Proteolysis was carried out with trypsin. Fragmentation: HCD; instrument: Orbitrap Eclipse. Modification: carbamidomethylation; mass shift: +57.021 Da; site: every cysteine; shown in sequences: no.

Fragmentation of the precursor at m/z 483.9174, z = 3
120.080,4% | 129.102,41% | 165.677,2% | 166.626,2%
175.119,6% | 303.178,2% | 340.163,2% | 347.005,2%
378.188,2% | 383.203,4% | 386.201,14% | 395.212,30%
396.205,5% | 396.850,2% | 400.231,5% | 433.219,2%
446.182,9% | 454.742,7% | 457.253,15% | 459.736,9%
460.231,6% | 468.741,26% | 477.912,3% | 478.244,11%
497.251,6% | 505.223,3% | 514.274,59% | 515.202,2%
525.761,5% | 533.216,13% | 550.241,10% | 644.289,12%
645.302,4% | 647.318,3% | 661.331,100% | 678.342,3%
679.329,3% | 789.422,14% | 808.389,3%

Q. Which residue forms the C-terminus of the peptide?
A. The residue is arginine (R).

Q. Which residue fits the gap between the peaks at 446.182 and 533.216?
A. The step is 87.034; serine (S) has residue mass 87.032 and matches it.

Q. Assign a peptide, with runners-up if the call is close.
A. RCESKKFGGPGAR (0.99)

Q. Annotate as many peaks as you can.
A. 120.080 F immonium | 175.119 y1 | 303.178 y3 | 383.203 y4-NH3 | 386.201 b6-H2O++ | 400.231 y4 | 446.182 b3 | 457.253 y5 | 459.736 b7-H2O++ | 460.231 b7-NH3++ | 468.741 b7++ | 477.912 precursor-H2O+++ | 478.244 precursor-NH3+++ | 497.251 b8++ | 505.223 a4 | 514.274 y6 | 515.202 b4-H2O | 525.761 b9++ | 533.216 b4 | 644.289 b5-NH3 | 647.318 y12++

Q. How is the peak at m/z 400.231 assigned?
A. m/z 400.231, ion y4, the last 4 residues (PGAR), charge 1+.

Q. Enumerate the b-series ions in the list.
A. b3, b4, b7, b8 and b9.